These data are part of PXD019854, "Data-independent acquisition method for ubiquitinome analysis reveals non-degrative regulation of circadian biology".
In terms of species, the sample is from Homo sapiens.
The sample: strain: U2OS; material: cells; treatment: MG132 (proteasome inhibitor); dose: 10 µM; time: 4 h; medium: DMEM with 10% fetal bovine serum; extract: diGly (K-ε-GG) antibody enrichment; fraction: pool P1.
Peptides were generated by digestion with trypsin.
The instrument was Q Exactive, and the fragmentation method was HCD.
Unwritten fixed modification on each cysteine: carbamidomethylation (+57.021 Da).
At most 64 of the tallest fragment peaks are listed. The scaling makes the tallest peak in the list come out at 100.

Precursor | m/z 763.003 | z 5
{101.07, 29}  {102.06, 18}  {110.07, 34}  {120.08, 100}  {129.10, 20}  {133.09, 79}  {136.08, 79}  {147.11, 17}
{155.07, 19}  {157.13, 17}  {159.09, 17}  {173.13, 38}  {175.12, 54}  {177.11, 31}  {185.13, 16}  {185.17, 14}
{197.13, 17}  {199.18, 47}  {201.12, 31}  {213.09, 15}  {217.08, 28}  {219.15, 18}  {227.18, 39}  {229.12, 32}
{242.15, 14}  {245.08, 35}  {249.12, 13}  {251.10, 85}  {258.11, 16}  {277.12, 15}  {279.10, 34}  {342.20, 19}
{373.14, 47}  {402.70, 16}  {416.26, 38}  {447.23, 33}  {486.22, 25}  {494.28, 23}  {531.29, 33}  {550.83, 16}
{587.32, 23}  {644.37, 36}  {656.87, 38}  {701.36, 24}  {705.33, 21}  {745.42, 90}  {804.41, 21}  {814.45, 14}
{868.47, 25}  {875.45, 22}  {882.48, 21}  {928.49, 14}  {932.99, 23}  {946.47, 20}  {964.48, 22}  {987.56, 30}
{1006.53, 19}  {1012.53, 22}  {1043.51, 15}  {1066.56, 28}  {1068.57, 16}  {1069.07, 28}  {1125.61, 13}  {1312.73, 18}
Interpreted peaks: 175.12 y1+ +R | 416.26 y3+ +QI | 531.29 y4+ +D | 644.37 y5+ +L | 745.42 y6+ +T | 987.56 y7+ +K[+114.0429] | 494.28 y7++ | 550.83 y8++ +I | 1312.73 y10+ +PD | 656.87 y10++ | 882.48 y15++ | 1068.57 y18++ +LCV | 964.48 b9+ | 705.33 b6-H2O+ | 946.47 b9-H2O+ | 219.15 a2+ | 242.15 int VAA | 342.20 int LID | 373.14 int DEQ | 486.22 int IDEQ | 101.07 imm(Q) | 102.06 imm(E) | 110.07 imm(H) | 120.08 imm(F) | 1069.07 y18++ isotope
ID: VFDM[+15.9949]LTVAALIDEQILCVHGGLSPDIK[+114.0429]TLDQIR
Confidence in the match: good
PTMs: oxidation on M4 and a diglycine remnant of ubiquitin on K27 | Formula: C167H276N44O53S2 | Monoisotopic mass: 3809.9696 Da | Matched intensity: 43% | Bonds covered: 11 of 32 | Source protein: Serine/threonine-protein phosphatase 6 catalytic subunit (PPP6C, O00743) | Residues: 145-177 | Organism: Homo sapiens | Order not shown by the fragments: V1-A9, L10-I15, L16-V18, H19-S23, P24-D25, Q31-I32